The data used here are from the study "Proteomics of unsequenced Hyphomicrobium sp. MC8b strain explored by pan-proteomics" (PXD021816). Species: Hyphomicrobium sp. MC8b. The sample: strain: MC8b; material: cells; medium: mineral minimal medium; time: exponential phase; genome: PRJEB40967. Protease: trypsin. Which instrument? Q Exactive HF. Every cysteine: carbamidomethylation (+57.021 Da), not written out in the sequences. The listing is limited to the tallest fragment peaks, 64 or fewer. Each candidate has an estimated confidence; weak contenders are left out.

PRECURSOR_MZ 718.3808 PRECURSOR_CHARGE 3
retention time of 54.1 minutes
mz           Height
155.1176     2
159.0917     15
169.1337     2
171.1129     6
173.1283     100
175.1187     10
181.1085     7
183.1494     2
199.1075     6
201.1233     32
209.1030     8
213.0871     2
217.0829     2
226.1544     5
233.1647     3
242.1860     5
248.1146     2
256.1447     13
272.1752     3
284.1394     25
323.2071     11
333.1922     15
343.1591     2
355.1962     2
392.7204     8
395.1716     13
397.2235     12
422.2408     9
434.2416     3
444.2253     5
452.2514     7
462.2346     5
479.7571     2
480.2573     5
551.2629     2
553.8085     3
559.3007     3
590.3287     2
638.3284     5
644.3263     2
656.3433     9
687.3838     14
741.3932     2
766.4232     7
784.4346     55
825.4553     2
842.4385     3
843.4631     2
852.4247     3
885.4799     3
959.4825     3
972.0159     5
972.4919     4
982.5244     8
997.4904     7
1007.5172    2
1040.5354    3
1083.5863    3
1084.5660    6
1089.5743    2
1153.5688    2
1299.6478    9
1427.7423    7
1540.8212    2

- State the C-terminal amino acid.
  That is lysine (K).

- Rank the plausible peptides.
  SIEPWLKTDTPTPPKEWK
Probability: 99%

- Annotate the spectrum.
  W immonium: 159.0917
int TP-CO: 171.1129
a2: 173.1283
int TP: 199.1075
b2: 201.1233
int TD: 217.0829
int PK: 226.1544
int LK: 242.1860
int PW-CO: 256.1447
int PW: 284.1394
int PPK: 323.2071
y2: 333.1922
int PKE: 355.1962
y6^2: 392.7204
int PWL: 397.2235
y7-H2O^2: 434.2416
y3-H2O: 444.2253
int PPKE: 452.2514
y3: 462.2346
y4: 590.3287
int PPKEW: 638.3284
y5: 687.3838
int PWLKTD: 741.3932
y6-H2O: 766.4232
y6: 784.4346
y7: 885.4799
y8: 982.5244
y9: 1083.5863
y11: 1299.6478
y12: 1427.7423
y13: 1540.8212

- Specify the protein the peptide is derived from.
  Succinate dehydrogenase iron-sulfur subunit (sdhB, N0BGM7, Hyphomicrobium denitrificans), residues 138 to 155.

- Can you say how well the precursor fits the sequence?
  Error +0.1 ppm vs. calculated m/z 718.3808.